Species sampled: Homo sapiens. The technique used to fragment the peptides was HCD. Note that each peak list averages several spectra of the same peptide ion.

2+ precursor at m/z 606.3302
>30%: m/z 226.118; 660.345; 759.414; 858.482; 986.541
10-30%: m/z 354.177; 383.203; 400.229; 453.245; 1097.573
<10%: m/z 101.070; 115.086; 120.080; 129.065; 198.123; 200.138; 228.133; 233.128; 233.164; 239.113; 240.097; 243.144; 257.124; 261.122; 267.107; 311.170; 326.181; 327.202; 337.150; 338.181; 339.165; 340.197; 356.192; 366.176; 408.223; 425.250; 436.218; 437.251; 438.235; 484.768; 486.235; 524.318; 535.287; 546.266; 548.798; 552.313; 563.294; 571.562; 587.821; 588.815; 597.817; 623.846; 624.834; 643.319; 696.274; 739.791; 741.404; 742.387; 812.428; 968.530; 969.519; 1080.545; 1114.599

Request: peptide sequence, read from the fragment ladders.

The precursor at m/z 606.3302, charge 2+, has a neutral mass of 1210.646 Da.

y series from the C-terminal end, starting value H2O + H+ (19.018):
y? 400.229: +381.211 = a gap (residues unknown)
y? 563.294: +163.065 = Y
y? 660.345: +97.051 = P
y? 759.414: +99.069 = V
y? 858.482: +99.068 = V
y? 986.541: +128.059 = Q
y? 1114.599: +128.058 = Q
Last y ion to whole peptide (MH+): 97.05 = P

b ladder from the N-terminus, baseline proton = 1.007:
b2 226.118: +225.111 = a gap consistent with P + Q
b3 354.177: +128.059 = Q
b4 453.245: +99.068 = V
b5 552.313: +99.068 = V
b7 812.428: +260.115 = a gap consistent with L/I + M(+15.99), or P + Y
Step from the final b ion to the whole peptide (MH+ - H2O): 381.21 = a gap (residues unknown)

What the steps support is PQQVVPY<381.211>; they leave the rest open.

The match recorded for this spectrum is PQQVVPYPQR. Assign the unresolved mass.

Gap 381.211 -> PQR (381.212)
Calculated mass 1210.646 Da; observed 1210.646 Da.

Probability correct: 0.99
Fragment assignments: 101.070 = imm Q, 198.123 = a2, 200.138 = int. QV-CO, 226.118 = b2, 228.133 = int. QV, 233.128 = int. PY-CO, 257.124 = int. QQ, 261.122 = int. PY, 326.181 = a3, 327.202 = int. QVV, 337.150 = b3-NH3, 354.177 = b3, 356.192 = int. QQV, 383.203 = y3-NH3, 400.229 = y3, 425.250 = a4, 436.218 = b4-NH3, 453.245 = b4, 486.235 = int. PYPQ, 524.318 = a5, 535.287 = b5-NH3, 546.266 = y4-NH3, 552.313 = b5, 563.294 = y4, 597.817 = precursor-NH3^2, 643.319 = y5-NH3, 660.345 = y5, 742.387 = y6-NH3, 759.414 = y6, 812.428 = b7, 858.482 = y7, 969.519 = y8-NH3, 986.541 = y8, 1097.573 = y9-NH3, 1114.599 = y9